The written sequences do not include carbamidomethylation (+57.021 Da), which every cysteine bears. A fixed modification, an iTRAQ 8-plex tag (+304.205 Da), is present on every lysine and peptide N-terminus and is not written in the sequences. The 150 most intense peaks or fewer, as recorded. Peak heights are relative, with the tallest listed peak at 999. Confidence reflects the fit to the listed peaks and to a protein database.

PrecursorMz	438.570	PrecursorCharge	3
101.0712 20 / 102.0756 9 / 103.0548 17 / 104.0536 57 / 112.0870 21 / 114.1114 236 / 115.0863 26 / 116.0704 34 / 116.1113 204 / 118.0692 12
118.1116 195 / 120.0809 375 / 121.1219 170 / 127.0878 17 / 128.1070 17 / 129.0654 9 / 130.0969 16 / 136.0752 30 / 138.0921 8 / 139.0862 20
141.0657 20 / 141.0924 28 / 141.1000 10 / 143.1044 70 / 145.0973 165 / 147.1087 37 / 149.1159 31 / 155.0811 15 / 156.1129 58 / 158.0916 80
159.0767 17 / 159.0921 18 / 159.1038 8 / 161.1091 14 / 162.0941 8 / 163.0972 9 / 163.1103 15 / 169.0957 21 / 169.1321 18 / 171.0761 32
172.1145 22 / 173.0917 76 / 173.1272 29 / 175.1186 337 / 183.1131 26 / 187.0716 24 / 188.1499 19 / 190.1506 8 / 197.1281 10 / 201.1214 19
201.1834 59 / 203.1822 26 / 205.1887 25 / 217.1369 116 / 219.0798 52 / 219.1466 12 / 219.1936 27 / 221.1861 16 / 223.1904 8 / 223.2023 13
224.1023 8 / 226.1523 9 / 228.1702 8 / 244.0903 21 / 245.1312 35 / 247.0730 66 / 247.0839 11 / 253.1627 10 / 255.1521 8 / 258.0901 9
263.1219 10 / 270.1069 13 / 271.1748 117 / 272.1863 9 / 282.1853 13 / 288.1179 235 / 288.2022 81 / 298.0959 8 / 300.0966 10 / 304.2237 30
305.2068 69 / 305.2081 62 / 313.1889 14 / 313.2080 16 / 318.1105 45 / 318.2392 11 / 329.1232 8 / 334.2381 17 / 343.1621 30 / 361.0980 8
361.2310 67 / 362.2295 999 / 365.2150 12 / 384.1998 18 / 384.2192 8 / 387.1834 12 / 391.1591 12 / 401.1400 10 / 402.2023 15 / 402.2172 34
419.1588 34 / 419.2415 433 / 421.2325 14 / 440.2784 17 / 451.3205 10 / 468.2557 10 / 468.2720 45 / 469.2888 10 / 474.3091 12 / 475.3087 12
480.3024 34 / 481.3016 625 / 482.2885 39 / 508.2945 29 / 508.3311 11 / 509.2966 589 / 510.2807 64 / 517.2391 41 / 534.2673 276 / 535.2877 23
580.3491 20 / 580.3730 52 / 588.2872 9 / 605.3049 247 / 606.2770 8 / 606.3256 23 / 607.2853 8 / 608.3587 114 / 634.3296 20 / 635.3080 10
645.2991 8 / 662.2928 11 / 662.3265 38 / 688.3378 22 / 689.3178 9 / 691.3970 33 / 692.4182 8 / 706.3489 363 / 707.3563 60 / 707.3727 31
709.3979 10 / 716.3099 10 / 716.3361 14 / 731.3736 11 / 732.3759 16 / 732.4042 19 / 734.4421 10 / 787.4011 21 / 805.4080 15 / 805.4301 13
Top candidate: GFVTADMIR
P(correct): 0.90
Modified residues: only the fixed ones | Formula: C51[13C]7H96N15[15N]O16S | Calculated mass: 1312.7116 Da | Bonds covered: 8 of 8 | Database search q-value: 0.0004 | Protein: NADH-cytochrome b5 reductase (CYB5R1, A0ABI7XJ57) | Protein's organism: Felis catus | Measured neutral mass: 1312.688 Da | Order not fixed by the main ion series: none
Matched peaks:
- 175.1186: y1
- 288.2022: y2
- 419.2415: y3
- 534.2673: y4
- 605.3049: y5
- 706.3489: y6
- 805.4301: y7
- 362.2295: b1
- 509.2966: b2
- 608.3587: b3
- 158.0916: y1-NH3
- 271.1748: y2-NH3
- 402.2172: y3-NH3
- 517.2391: y4-NH3
- 588.2872: y5-NH3
- 688.3378: y6-H2O
- 689.3178: y6-NH3
- 787.4011: y7-H2O
- 691.3970: b4-H2O
- 334.2381: a1
- 481.3016: a2
- 580.3730: a3
- 145.0973: int(TA-CO)
- 155.0811: int(TA-H2O)
- 159.0767: int(AD-CO)
- 173.0917: int(TA)
- 173.1272: int(VT-CO)
- 183.1131: int(VT-H2O)
- 187.0716: int(AD)
- 201.1214: int(VT)
- 217.1369: int(MI-CO)
- 219.0798: int(DM-CO)
- 245.1312: int(MI)
- 247.0730: int(DM)
- 270.1069: int(TAD-H2O)
- 288.1179: int(TAD)
- 318.1105: int(ADM)
- 387.1834: int(VTAD)
- 419.1588: int(TADM)
- 104.0536: immonium M
- 112.0870: immonium R-NH3
- 114.1114: tag reporter
- 116.1113: tag reporter
- 118.1116: tag reporter
- 121.1219: tag reporter
- 707.3563: y6 isotope

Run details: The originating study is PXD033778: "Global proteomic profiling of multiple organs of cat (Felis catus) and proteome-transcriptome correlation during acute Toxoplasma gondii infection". Taxonomy: Felis catus. Sample conditions: time: 7 days post-infection. Protein digestion was performed with trypsin. Spectra from TripleTOF 5600.